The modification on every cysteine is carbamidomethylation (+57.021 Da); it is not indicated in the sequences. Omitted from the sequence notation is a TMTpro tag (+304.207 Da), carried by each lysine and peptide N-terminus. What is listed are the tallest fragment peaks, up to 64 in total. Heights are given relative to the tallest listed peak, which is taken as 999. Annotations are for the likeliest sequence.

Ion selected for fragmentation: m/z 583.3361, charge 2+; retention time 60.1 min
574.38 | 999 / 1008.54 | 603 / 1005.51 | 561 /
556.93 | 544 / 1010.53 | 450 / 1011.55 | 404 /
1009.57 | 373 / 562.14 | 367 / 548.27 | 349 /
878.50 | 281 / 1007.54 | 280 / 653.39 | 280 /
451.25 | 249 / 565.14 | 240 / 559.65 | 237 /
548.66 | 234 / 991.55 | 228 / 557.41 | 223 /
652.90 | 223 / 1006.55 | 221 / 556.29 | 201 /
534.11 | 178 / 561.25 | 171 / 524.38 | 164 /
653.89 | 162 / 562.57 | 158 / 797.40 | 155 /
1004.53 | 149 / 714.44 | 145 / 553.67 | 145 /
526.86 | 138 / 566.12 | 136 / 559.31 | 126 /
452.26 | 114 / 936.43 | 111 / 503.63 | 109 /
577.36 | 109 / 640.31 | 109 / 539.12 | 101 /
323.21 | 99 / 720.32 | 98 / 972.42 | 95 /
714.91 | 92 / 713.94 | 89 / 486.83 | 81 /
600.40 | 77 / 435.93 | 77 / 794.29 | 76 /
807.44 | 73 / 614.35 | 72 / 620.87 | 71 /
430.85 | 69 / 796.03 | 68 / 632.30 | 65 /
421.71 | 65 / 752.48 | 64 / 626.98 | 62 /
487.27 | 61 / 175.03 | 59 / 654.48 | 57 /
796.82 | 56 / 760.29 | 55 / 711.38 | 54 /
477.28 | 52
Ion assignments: [(175.03, "y1 +R"), (632.30, "y5"), (760.29, "y6 +Q"), (534.11, "b2 +TQ"), (720.32, "b3 +W"), (807.44, "b4 +S"), (878.50, "b5 +A"), (991.55, "b6 +L"), (614.35, "y5-H2O"), (574.38, "parent-H2O++")]
Leading candidate: TQWSALR, good
Molecular formula: C46[13C]7H85N13[15N]2O14
Error: +0.0 ppm
Intensity explained: 18%
Cleavages seen: 6 of 6
From protein: Pantothenate kinase (coaA, A0A291QDS0)
Location: 31-37
Organism: Streptomyces formicae
Precursor neutral mass: 1164.658 Da
Order not fixed by the main ion series: none

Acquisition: The sample was taken from Streptomyces formicae. Protease for the digest: trypsin. Instrument = Orbitrap Eclipse; fragmentation = CID. Fragment m/z values are accurate only to about 0.5.